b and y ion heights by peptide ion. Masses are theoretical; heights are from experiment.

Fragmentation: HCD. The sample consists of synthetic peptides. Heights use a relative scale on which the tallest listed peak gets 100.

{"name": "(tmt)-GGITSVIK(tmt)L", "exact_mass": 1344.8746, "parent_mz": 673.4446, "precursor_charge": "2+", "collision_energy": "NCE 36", "masses": [287.192, 344.213, 457.297, 489.360, 530.352, 558.345, 602.444, 607.897, 645.377, 701.512, 744.445, 788.544, 857.529, 889.592, 1002.676, 1059.698], "heights": [15, 21, 38, 56, 6, 37, 36, 100, 43, 12, 67, 28, 50, 30, 6, 16], "assignment": ["b1", "b2", "b3", "y2", "y8^2", "b4", "y3", "b8^2", "b5", "y4", "b6", "y5", "b7", "y6", "y7", "y8"]}

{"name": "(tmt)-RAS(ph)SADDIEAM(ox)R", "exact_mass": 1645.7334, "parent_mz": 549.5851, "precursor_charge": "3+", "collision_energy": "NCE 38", "masses": [175.119, 193.639, 229.158, 312.657, 322.154, 356.173, 386.271, 391.692, 393.191, 449.205, 457.308, 506.719, 522.234, 563.261, 627.782, 635.318, 663.300, 750.345, 865.372, 936.409, 1023.441], "heights": [63, 29, 16, 24, 3, 7, 4, 20, 27, 65, 3, 100, 43, 28, 29, 21, 10, 12, 8, 3, 3], "assignment": ["y1", "b1^2", "b2^2", "b3^2", "y2", "b4^2", "b1", "b5^2", "y3", "b6^2", "b2", "b7^2", "y4", "b8^2", "b9^2", "y5", "b10^2", "y6", "y7", "y8", "y9"]}

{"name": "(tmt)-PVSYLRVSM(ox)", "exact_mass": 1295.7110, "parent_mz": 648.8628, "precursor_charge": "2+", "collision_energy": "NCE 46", "masses": [166.053, 253.085, 327.223, 426.291, 473.290, 513.323, 522.824, 566.340, 676.387, 789.471, 945.572], "heights": [13, 12, 3, 40, 28, 91, 3, 5, 100, 46, 8], "assignment": ["y1", "y2", "b1", "b2", "b6^2", "b3", "b7^2", "b8^2", "b4", "b5", "b6"]}

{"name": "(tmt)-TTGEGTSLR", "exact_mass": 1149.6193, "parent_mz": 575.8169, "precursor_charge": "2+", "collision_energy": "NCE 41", "masses": [175.119, 331.218, 432.266, 489.287, 533.304, 618.330, 675.351, 719.368, 776.399, 820.416, 863.431, 976.515], "heights": [100, 18, 8, 11, 47, 31, 34, 8, 32, 35, 31, 6], "assignment": ["y1", "b1", "b2", "b3", "y5", "b4", "b5", "y7", "b6", "y8", "b7", "b8"]}

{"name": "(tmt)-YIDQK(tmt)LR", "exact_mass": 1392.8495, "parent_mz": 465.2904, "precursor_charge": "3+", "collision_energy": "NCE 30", "masses": [175.119, 288.203, 387.263, 393.234, 444.777, 501.319, 506.318, 553.834, 610.376, 621.345, 749.403], "heights": [26, 2, 100, 7, 2, 5, 6, 33, 25, 55, 1], "assignment": ["y1", "y2", "y4^2", "b1", "y5^2", "y6^2", "b2", "b5^2", "b6^2", "b3", "b4"]}

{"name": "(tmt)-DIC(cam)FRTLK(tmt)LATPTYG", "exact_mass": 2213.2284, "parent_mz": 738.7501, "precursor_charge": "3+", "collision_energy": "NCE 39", "masses": [239.103, 340.150, 345.197, 437.203, 458.281, 461.244, 511.768, 538.251, 618.312, 725.435, 746.939, 765.380, 798.969, 803.481, 839.000, 889.524, 935.527, 1135.613], "heights": [73, 18, 100, 47, 27, 16, 7, 9, 38, 17, 36, 10, 6, 38, 32, 20, 8, 7], "assignment": ["y2", "y3", "b1", "y4", "b2", "b5^2", "b6^2", "y5", "b3", "y11^2", "b8^2", "b4", "y12^2", "b9^2", "b10^2", "b11^2", "y14^2", "b7"]}

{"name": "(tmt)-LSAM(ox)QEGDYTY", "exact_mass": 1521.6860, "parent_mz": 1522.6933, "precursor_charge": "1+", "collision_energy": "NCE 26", "masses": [343.254, 430.286, 501.323, 648.359, 776.417, 875.342, 905.460, 962.481, 1022.377, 1077.508, 1093.414, 1180.446, 1240.572, 1341.619], "heights": [15, 12, 19, 19, 21, 3, 48, 13, 4, 100, 3, 6, 56, 62], "assignment": ["b1", "b2", "b3", "b4", "b5", "y7", "b6", "b7", "y8", "b8", "y9", "y10", "b9", "b10"]}

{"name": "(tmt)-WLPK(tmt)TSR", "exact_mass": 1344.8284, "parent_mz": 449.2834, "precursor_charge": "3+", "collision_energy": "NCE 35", "masses": [175.119, 262.151, 363.199, 409.258, 416.250, 465.800, 492.326, 529.334, 542.850, 586.366, 817.509, 930.593], "heights": [100, 7, 7, 44, 58, 36, 56, 63, 25, 45, 40, 15], "assignment": ["y1", "y2", "y3", "y5^2", "b1", "y6^2", "b4^2", "b2", "b5^2", "b6^2", "y5", "y6"]}

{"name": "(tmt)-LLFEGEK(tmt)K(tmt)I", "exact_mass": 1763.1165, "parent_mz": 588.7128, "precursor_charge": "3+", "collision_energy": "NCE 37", "masses": [343.254, 423.812, 456.338, 488.334, 489.360, 516.845, 581.366, 603.407, 638.389, 654.900, 711.442, 732.449, 789.471, 846.618, 918.513, 1032.682, 1161.724], "heights": [86, 34, 49, 6, 18, 69, 30, 21, 6, 70, 100, 28, 6, 3, 15, 7, 4], "assignment": ["b1", "y3^2", "b2", "y4^2", "y2", "y5^2", "y6^2", "b3", "b7^2", "y7^2", "y8^2", "b4", "b5", "y3", "b6", "y5", "y6"]}

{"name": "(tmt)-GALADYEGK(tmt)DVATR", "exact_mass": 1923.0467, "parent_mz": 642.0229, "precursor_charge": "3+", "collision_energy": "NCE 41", "masses": [175.119, 276.167, 287.192, 347.204, 358.229, 446.272, 459.782, 471.313, 488.293, 542.350, 552.814, 561.299, 634.346, 657.377, 682.385, 691.859, 727.378, 739.898, 783.920, 789.432, 819.438, 820.440, 824.951, 875.475, 949.483, 975.578, 1006.504, 1104.621, 1267.684, 1382.711, 1453.748], "heights": [71, 10, 26, 14, 51, 100, 1, 42, 19, 24, 3, 9, 35, 85, 4, 2, 4, 37, 3, 5, 6, 12, 3, 6, 8, 5, 3, 2, 3, 3, 3], "assignment": ["y1", "y2", "b1", "y3", "b2", "y4", "y6^2", "b3", "y7^2", "b4", "y8^2", "y5", "y9^2", "b5", "b9^2", "y10^2", "y11^2", "b10^2", "y12^2", "b11^2", "y13^2", "b6", "b12^2", "b13^2", "b7", "y7", "b8", "y8", "y9", "y10", "y11"]}

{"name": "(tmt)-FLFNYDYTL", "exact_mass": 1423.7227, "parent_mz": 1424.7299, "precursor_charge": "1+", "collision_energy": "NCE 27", "masses": [377.239, 490.323, 637.391, 751.434, 914.497, 1029.524, 1048.499, 1192.588, 1293.635], "heights": [26, 39, 42, 44, 37, 100, 2, 48, 37], "assignment": ["b1", "b2", "b3", "b4", "b5", "b6", "y8", "b7", "b8"]}

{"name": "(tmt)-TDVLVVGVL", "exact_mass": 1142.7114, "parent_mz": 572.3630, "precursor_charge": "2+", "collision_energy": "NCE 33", "masses": [132.102, 231.170, 288.192, 331.218, 387.260, 446.245, 545.313, 658.397, 757.466, 856.534, 913.556, 1012.624], "heights": [8, 11, 2, 2, 2, 5, 20, 78, 100, 22, 83, 5], "assignment": ["y1", "y2", "y3", "b1", "y4", "b2", "b3", "b4", "b5", "b6", "b7", "b8"]}

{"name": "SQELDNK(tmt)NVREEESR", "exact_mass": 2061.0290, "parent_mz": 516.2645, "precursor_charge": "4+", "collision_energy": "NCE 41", "masses": [175.119, 216.098, 262.151, 345.140, 391.194, 403.194, 452.728, 497.269, 509.749, 520.236, 535.611, 573.306, 616.320, 649.279, 771.907, 900.950], "heights": [47, 41, 100, 6, 12, 4, 9, 70, 18, 15, 26, 48, 60, 20, 3, 5], "assignment": ["y1", "b2", "y2", "b3", "y3", "y6^2", "y7^2", "y10^3", "y8^2", "y4", "y11^3", "y12^3", "y13^3", "y5", "b11^2", "b13^2"]}